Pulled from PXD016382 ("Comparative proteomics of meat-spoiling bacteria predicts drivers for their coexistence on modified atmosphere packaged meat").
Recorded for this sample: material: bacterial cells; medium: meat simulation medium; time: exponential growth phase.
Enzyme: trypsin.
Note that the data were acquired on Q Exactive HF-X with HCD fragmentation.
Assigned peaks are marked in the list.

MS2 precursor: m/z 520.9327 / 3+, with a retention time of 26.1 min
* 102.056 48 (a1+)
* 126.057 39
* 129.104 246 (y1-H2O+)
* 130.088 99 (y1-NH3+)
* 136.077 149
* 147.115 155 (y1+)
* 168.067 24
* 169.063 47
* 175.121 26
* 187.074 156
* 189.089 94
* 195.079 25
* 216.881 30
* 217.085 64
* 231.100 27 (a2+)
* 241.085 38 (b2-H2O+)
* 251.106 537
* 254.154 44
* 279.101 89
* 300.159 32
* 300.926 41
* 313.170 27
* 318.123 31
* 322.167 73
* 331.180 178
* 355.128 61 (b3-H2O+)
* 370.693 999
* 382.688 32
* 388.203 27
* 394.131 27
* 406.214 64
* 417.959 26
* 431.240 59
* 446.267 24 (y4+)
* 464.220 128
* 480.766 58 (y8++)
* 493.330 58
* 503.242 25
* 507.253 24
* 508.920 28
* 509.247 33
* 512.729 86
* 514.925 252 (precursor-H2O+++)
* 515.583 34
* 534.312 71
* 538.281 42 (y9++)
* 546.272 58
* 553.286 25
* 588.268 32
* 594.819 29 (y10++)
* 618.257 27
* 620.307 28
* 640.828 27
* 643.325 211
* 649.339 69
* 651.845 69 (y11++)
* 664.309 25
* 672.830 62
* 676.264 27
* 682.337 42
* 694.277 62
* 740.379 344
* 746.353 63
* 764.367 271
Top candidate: EENLDRKDDGLEK
Probability correct: 0.90
Mods: none
Chemical formula: C63H105N19O27
Monoisotopic mass: 1559.7427 Da
Matched intensity: 19%
Bonds covered: 6 of 12
Precursor neutral mass: 1559.776 Da
Residues whose order the peaks leave open: R6-D9, G10-E12